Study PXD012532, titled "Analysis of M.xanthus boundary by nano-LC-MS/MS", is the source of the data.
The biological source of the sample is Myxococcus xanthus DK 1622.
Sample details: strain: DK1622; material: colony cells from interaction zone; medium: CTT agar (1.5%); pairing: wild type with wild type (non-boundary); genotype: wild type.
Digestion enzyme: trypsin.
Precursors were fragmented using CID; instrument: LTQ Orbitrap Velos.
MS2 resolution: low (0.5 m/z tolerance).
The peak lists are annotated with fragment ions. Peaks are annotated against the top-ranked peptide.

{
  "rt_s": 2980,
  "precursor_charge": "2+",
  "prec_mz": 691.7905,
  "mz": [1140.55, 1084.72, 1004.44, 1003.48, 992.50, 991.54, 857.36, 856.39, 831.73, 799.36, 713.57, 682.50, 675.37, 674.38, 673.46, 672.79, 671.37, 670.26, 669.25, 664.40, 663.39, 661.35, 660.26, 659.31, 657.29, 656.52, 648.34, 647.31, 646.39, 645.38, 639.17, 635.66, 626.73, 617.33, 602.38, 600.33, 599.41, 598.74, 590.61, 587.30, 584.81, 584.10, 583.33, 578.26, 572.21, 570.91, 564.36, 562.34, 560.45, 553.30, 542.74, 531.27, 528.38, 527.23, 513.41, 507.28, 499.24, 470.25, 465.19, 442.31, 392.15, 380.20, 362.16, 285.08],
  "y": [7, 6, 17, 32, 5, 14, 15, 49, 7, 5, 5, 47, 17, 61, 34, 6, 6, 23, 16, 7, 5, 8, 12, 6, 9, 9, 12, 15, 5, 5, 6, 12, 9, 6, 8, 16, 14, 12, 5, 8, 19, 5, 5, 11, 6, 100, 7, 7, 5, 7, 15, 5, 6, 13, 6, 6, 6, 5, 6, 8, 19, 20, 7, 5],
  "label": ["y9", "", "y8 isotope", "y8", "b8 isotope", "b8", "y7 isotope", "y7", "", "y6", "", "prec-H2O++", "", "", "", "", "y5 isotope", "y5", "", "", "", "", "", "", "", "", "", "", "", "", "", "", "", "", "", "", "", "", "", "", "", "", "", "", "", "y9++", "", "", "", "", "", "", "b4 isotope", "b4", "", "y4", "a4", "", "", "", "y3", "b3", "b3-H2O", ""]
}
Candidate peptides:
1) IEHFGEYDGC[Carbamidomethyl]R | very high, 99%
Modified residues: carbamidomethylation on C10 | Monoisotopic mass: 1381.5721 Da | Precursor mass error: -4.1 ppm | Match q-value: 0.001 | Protein match: Lipid A deacylase LpxR family protein (MXAN_3807, Q1D5T4) | Protein's organism: Myxococcus xanthus